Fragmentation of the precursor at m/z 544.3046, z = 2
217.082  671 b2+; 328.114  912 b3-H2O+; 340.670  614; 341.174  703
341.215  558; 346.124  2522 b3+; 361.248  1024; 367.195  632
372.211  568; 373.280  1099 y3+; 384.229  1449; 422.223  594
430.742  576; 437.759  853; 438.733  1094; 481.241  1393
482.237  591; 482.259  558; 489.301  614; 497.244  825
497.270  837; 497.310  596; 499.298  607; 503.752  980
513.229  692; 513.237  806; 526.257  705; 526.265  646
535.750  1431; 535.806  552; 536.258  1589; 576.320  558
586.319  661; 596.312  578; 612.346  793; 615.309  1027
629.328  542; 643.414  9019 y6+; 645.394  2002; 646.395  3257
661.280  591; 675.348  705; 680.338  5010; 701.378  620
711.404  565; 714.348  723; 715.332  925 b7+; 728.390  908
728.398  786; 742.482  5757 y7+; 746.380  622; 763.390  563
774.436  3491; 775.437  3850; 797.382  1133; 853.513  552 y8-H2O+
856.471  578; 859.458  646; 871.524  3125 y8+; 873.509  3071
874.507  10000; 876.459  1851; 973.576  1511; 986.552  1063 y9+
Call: TDEVGNVLIK, firm
Calculated monoisotopic mass: 1086.5921 Da
Matched intensity: 27%
Bonds covered: 5 of 9
Measured neutral mass: 1086.595 Da
Residues the ladder does not order: G5-V7, L8-K10
Apparently also in the isolation window: IVVEGVQTLK [z=2] - y4+ 489.301, y6+ 645.394, y7+ 774.436, y8+ 873.509

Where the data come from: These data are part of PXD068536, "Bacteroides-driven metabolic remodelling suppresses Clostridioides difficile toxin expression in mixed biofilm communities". The sample derives from Phocaeicola dorei CL02T00C15. Experimental condition: strain: CL02T00C15; medium: SAB+ broth. Proteins were cut into peptides with trypsin. Run on timsTOF Pro.